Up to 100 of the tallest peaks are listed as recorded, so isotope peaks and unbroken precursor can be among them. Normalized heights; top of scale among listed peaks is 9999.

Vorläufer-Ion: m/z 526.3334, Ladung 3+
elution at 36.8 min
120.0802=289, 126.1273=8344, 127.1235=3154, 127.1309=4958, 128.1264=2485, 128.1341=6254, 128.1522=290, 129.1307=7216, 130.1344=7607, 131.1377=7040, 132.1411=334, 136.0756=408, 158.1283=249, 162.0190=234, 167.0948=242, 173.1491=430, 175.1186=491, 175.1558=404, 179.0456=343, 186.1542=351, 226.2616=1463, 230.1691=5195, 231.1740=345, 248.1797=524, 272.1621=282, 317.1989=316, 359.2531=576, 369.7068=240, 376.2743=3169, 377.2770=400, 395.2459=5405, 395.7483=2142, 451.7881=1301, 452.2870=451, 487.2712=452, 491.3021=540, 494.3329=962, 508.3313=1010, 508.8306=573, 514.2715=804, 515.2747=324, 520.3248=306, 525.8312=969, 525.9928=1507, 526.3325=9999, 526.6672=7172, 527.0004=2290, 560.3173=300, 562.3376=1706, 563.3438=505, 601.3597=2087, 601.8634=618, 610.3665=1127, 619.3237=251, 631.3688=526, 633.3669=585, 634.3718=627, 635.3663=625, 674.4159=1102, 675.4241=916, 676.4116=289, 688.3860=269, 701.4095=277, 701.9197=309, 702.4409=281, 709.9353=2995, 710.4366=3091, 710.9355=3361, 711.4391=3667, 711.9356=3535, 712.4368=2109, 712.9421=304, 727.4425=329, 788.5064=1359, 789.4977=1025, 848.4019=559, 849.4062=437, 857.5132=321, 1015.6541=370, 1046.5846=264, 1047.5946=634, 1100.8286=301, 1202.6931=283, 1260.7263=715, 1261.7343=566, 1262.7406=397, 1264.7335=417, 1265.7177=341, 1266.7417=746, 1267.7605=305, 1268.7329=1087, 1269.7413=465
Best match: (tmt)-SK(tmt)DLLADK(tmt)
Chance of being right: 99%
Modified residues: a TMT 6/10/11-plex tag on the N-terminus, a TMT 6/10/11-plex tag on K2 and a TMT 6/10/11-plex tag on K8
Formula: C62[13C]12H128N13[15N]3O20
Calculated mass: 1575.9804 Da
Matched intensity: 67%
Backbone bonds with an ion: 6 of 7
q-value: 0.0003
Protein match: Unconventional prefoldin RPB5 interactor 1 (URI1, O94763)
Taxon: Homo sapiens
Peak identities: 376.2743 [y1], 491.3021 [y2], 562.3376 [y3], 788.5064 [y5], 317.1989 [b1], 395.2459 [b3++], 451.7881 [b4++], 1015.6541 [b5], 508.3313 [b5++], 601.3597 [b7++], 520.3248 [prec-H2O+++], 526.3325 [prec+++], 230.1691 [whole tag], 126.1273 [tag reporter], 127.1235 [tag reporter], 127.1309 [tag reporter], 128.1264 [tag reporter], 128.1341 [tag reporter], 129.1307 [tag reporter], 130.1344 [tag reporter], 131.1377 [tag reporter], 132.1411 [tag reporter 13C], 231.1740 [whole tag 13C], 377.2770 [y1 13C], 395.7483 [b3++ 13C], 452.2870 [b4++ 13C], 508.8306 [b5++ 13C], 526.6672 [prec+++ 13C], 527.0004 [prec+++ 13C2], 563.3438 [y3 13C], 601.8634 [b7++ 13C]

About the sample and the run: The sample was prepared from Homo sapiens. Digestion enzyme: trypsin. The instrument in this experiment was Orbitrap Fusion; ions were fragmented by HCD.